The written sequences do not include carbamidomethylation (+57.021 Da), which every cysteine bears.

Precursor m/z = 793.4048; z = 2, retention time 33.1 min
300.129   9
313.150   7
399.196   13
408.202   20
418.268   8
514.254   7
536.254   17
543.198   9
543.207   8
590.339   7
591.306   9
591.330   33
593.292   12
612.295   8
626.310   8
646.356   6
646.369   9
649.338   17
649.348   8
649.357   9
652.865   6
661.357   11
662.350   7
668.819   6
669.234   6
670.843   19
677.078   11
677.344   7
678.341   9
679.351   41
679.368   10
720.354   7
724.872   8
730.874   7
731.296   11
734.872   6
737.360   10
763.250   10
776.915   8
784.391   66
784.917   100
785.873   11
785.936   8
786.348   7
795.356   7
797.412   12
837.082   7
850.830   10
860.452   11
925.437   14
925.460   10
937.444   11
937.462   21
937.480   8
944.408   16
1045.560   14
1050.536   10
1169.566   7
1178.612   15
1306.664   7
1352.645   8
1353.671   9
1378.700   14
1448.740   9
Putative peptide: HAAQQIFEQDALSK
How sure: 99%
Modifications: none
Formula: C69H108N20O23
Calculated mass: 1584.7896 Da
Matched intensity: 30%
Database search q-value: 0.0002
Source protein: F420-non-reducing hydrogenase vhc subunit A (NEF87_001639, A0ABY6HPB6)
Residues: 423-436
Species: Candidatus Lokiarchaeum
Precursor neutral mass: 1584.795 Da
Residues whose order the peaks leave open: F7-E8, Q9-D10, A11-L12
What each peak is:
- 399.20: AAQQ internal
- 408.20: b4
- 418.27: y4
- 536.25: b5
- 649.34: b6
- 661.36: y6
- 720.35: b13^2
- 724.87: y13^2
- 784.39: p-H2O^2
- 925.46: b8
- 937.46: y8
- 1050.54: y9
- 1178.61: y10
- 1306.66: y11
- 1352.65: b12
- 1448.74: y13

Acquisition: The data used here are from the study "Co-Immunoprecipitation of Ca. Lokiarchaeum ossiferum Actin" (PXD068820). The sample analysed here came from Candidatus Lokiarchaeum ossiferum. Sample details: material: formaldehyde-crosslinked cell lysate; treatment: IgG beads (control); extract: immunoprecipitation, on-bead digest. Proteins were proteolysed with trypsin. Instrument used: timsTOF HT.